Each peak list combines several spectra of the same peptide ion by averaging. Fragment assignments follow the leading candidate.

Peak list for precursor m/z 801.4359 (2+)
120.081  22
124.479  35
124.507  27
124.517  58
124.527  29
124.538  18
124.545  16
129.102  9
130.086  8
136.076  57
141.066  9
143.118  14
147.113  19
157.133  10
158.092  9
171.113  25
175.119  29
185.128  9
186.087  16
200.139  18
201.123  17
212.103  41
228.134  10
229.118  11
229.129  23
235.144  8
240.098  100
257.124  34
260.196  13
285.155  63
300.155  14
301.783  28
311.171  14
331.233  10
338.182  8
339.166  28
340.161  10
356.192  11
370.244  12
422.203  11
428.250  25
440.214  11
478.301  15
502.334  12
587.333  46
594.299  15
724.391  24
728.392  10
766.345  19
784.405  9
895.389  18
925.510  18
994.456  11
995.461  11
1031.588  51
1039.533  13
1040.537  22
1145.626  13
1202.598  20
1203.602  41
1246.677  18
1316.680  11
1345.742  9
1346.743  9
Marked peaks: y1 at 147.113 | y2 at 260.196 | y3 at 331.233 | y4 at 478.301 | y9 at 1031.588 | y10 at 1145.626 | y11 at 1246.677 | y12 at 1345.742 | b1 at 186.087 | b2 at 257.124 | b3 at 356.192 | y1-H2O at 129.102 | y1-NH3 at 130.086 | b2-NH3 at 240.098 | b3-H2O at 338.182 | b3-NH3 at 339.166 | b4-NH3 at 440.214 | b9-NH3 at 994.456 | a1 at 158.092 | a2 at 229.129 | NPQ internal at 340.161 | Imm-F at 120.081 | b9-NH3 13C at 995.461 | y12 13C at 1346.743
Assignment: [Carbamidomethyl]-QAVTNPQNTLFAIK (high)
PTMs: carbamidomethylation on the N-terminus | Intensity explained: 35% | Bonds covered: 9 of 13 | Protein: Chaperone protein DnaK (dnaK, P0A6Y8) | Location: 57-70 | Taxon: Escherichia coli | Residues the ladder does not order: P6-L10

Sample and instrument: Species: Escherichia coli. The fragments were produced by HCD.